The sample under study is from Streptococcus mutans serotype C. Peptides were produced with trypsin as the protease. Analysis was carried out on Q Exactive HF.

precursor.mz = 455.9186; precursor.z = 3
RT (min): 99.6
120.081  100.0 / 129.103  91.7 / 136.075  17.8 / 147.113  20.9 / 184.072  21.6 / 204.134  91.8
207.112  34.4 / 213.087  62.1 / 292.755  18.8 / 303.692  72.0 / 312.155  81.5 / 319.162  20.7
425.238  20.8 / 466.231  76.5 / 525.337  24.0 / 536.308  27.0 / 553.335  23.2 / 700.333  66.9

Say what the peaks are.
y1 +K 147.113
y2 +G 204.134
y3 +N[Deamidated] 319.162
y4 +F 466.231
y6 +SF 700.333
b5 553.335
y1-H2O 129.103
b5-NH3 536.308
a5 525.337
internal PD 213.087
internal PDV 312.155
internal LPDV 425.238
imm. F 120.081

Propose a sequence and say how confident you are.
KLPDVLSFFN[Deamidated]GK
ID confidence: near certain

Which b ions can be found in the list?
b5.